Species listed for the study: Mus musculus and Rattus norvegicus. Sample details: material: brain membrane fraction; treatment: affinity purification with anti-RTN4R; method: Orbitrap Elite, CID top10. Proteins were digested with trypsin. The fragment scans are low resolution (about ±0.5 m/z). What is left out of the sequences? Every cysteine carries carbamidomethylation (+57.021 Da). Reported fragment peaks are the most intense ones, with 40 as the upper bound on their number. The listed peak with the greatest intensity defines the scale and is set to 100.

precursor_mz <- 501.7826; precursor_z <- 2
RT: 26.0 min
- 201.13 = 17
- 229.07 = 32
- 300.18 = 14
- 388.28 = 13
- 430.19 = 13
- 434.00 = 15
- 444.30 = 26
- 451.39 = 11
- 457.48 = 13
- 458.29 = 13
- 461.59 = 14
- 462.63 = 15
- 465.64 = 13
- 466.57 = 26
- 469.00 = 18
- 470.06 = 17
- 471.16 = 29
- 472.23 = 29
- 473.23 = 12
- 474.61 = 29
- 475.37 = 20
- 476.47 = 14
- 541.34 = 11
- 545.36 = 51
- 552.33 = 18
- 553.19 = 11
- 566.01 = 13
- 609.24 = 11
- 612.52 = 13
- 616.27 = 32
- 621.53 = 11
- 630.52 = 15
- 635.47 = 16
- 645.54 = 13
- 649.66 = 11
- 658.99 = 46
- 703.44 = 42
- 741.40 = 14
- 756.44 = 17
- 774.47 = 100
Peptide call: VEASATLK[Formyl]R - 0.90
Mods: formylation on K8; Formula: C42H75N13O15; Calculated monoisotopic mass: 1001.5506 Da; Precursor error: +0.1 ppm; Explained intensity: 40%; Neutral mass: 1001.551 Da
What each peak is: a2 = 201.13, b2 = 229.07, b3 = 300.18, y3 = 444.30, b6-H2O = 541.34, y4 = 545.36, y5 = 616.27, y6 = 703.44, y7-H2O = 756.44, y7 = 774.47